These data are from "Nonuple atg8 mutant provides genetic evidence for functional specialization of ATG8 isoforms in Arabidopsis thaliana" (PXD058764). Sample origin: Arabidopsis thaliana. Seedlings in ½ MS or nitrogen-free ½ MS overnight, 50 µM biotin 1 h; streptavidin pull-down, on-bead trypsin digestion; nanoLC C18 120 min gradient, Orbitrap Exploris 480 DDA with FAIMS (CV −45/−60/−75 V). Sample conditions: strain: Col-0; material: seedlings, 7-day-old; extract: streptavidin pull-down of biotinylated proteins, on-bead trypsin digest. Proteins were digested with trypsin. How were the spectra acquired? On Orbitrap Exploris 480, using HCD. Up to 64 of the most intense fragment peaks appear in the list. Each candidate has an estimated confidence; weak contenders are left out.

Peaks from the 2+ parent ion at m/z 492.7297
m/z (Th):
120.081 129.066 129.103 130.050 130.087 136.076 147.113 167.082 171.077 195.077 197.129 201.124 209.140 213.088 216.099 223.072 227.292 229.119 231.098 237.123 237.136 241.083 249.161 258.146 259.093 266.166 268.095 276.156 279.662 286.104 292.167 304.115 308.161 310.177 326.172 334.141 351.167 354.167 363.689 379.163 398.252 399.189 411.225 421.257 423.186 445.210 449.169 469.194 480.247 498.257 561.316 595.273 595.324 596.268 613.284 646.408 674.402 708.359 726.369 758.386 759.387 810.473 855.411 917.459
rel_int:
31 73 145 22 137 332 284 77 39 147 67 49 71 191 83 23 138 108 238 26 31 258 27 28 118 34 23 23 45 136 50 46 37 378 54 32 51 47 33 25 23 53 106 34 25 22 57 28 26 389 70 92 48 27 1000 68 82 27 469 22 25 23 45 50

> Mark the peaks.
m/z 147.113: y1 +K
m/z 310.177: y2 +Y
m/z 613.284: y5 +ESS
m/z 726.369: y6 +I
m/z 363.689: y6++
m/z 855.411: y7 +E
m/z 259.093: b2 +EE
m/z 129.103: y1-H2O
m/z 130.087: y1-NH3
m/z 292.167: y2-H2O
m/z 595.273: y5-H2O
m/z 708.359: y6-H2O
m/z 241.083: b2-H2O
m/z 354.167: b3-H2O
m/z 231.098: a2
m/z 286.104: int(ESS-H2O)
m/z 304.115: int(ESS)
m/z 136.076: immonium Y

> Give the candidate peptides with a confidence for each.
{"EEIESSYK": "near certain, 99%"}

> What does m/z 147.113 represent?
m/z 147.113 is labelled y1, which refers to the last residue (K), charge 1+.

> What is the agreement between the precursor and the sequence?
The theoretical value, m/z 492.7297, yields a relative error of +0.1 ppm.

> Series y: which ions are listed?
y1, y2, y5, y6 and y7.